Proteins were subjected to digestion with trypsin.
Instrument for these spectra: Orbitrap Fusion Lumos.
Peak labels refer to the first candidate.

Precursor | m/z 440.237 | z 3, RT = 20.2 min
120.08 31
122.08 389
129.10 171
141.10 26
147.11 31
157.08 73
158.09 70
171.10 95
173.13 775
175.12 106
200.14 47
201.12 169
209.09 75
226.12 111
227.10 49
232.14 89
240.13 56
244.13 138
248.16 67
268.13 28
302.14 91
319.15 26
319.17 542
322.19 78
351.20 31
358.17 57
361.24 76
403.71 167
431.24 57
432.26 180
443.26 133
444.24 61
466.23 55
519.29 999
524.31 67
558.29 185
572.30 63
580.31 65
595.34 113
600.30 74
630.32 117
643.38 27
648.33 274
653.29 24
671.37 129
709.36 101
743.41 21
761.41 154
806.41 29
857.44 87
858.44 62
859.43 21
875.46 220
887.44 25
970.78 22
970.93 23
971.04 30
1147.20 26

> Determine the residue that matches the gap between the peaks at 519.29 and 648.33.
The match is glutamate (E): gap 129.04, residue mass 129.04.

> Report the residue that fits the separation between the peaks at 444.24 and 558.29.
Peak-to-peak difference 114.05; matches asparagine (N), residue mass 114.04.

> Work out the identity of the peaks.
175.12: y1
232.14: y2
319.17: y3
432.26: y4
519.29: y5
648.33: y6
761.41: y7
875.46: y8
201.12: b2
444.24: b4
558.29: b5
671.37: b6
887.44: b8
158.09: y1-NH3
302.14: y3-NH3
630.32: y6-H2O
743.41: y7-H2O
857.44: y8-H2O
858.44: y8-NH3
173.13: a2
643.38: a6
244.13: DK internal
358.17: DKN internal

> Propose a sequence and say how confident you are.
{"SLDKNIESISGR": "almost certain, 99%"}

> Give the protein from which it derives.
lysine--tRNA ligase (SS50377_15012, V6LKV0), residues 120 to 131.

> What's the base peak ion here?
The m/z 519.29 peak is y5, meaning the last 5 residues (SISGR), charge 1+.

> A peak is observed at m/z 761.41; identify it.
The annotation at m/z 761.41 is y7, which stands for the last 7 residues (IESISGR), charge 1+.

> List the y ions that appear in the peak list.
y1, y2, y3, y4, y5, y6, y7 and y8.